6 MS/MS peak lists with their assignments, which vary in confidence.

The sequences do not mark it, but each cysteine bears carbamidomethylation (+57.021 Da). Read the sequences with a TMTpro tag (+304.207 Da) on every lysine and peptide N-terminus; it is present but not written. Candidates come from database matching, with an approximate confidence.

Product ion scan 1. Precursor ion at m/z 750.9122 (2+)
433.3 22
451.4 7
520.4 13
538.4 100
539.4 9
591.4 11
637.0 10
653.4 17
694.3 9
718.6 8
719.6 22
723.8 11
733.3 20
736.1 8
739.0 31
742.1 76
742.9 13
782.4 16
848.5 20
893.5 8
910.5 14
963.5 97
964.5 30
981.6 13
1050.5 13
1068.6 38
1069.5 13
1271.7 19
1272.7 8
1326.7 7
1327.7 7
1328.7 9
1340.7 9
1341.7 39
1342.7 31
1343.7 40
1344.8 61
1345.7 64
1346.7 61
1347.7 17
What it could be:
* QSAQEDSK (confidence 0.99)
Mods: only the fixed ones | Error: +1.4 ppm | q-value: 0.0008 | Protein's organism: Homo sapiens
Annotated peaks: 433.3 b1; 451.4 y1; 520.4 b2; 538.4 y2; 539.4 y2 isotope; 591.4 b3; 653.4 y3; 742.1 prec-H2O++; 782.4 y4; 848.5 b5; 893.5 y5-NH3; 910.5 y5; 963.5 b6; 964.5 b6 isotope; 981.6 y6; 1050.5 b7; 1068.6 y7; 1069.5 y7 isotope

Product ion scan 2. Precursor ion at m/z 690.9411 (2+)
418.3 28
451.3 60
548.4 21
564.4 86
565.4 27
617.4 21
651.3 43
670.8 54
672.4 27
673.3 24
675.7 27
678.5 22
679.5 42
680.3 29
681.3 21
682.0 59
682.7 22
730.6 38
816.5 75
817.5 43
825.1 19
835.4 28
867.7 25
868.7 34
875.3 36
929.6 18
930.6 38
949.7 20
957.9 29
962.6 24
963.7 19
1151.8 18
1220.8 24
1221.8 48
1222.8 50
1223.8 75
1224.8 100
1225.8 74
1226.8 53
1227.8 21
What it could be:
* LQAIAEK (confidence 0.60)
* LAGRDLK (confidence 0.05)
Different peptides fit this precursor.
Annotated peaks, assuming the first: 418.3 b1; 451.3 y1; 617.4 b3; 651.3 y3; 682.0 prec-H2O++; 730.6 b4; 835.4 y5; 930.6 b6

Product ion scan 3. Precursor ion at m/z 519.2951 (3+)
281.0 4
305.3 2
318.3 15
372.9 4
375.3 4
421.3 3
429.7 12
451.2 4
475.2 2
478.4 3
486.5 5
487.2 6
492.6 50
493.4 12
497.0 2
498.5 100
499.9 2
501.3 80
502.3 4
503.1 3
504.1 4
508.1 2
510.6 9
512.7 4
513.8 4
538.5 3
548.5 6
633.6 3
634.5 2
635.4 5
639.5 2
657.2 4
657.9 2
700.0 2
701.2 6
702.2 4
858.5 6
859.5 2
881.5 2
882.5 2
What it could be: no reliable match

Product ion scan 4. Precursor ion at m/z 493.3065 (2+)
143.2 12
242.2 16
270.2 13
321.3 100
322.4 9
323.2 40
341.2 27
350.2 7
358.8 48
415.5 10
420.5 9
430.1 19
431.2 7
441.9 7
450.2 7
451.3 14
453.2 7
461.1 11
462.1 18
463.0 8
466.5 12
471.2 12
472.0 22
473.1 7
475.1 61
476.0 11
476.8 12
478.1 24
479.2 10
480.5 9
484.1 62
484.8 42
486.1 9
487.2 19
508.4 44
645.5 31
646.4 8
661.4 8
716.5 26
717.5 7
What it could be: no peptide assigned

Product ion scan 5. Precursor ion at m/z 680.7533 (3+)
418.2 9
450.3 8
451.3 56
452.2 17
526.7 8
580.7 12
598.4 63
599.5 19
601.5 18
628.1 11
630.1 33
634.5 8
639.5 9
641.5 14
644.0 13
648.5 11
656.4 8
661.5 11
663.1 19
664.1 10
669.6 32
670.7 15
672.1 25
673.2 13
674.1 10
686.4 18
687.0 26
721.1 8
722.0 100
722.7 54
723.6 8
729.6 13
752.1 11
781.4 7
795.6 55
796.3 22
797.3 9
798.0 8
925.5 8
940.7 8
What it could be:
* LPLTPVFEGLAFK (confidence 0.95)
Mods: only the fixed ones | Error: +3.2 ppm | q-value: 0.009 | Protein's organism: Homo sapiens
Annotated peaks: 418.2 b1; 451.3 y1; 452.2 y1 isotope; 598.4 y2; 599.5 y2 isotope; 601.5 b8++; 630.1 b9++; 656.4 y9++; 669.6 y3; 670.7 y3 isotope; 686.4 b10++; 722.0 b11++; 729.6 b4; 795.6 b12++; 925.5 b6

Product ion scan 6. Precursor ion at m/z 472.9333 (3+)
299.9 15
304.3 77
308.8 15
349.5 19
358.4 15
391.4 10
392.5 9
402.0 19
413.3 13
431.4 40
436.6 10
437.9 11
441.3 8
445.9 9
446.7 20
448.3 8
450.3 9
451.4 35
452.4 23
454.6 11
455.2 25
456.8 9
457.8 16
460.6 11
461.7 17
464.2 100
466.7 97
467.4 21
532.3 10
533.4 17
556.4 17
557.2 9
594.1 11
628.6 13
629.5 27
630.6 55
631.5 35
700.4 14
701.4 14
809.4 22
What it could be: none found

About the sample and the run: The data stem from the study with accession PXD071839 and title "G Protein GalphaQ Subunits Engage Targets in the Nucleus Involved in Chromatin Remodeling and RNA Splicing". Source species: Homo sapiens. Proximity labeling screen to identify signaling partners of the G protein alpha subunit Galphaq in HEK293A cells using TurboID fused to wild-type or constitutively active (Q209L) Galphaq, with a plasma membrane-targeted TurboID-CaaX as a non-specific control, each in triplicate. Biotinylated proteins were captured by streptavidin and quantified by TMT10plex multiplexed LC-MS/MS. Biotin labeling (500 µM, 1 h), streptavidin pulldown, on-bead trypsin digestion, TMT10plex labeling, high-pH reversed-phase fractionation into 8 fractions; nano-LC C18 on Orbitrap Fusion with multinotch SPS-MS3; Proteome Discoverer 2.4. Conditions of this sample: strain: HEK293A; material: cells; extract: streptavidin pulldown of biotinylated proteins; multiplexed conditions: Galphaq(Q209L)-TurboID, Galphaq(wild type)-TurboID, TurboID-CaaX control. For digestion, trypsin was used. Tandem mass spectra were obtained on Orbitrap Fusion by means of CID fragmentation. Fragments were measured at unit resolution, so match them within 0.5 m/z.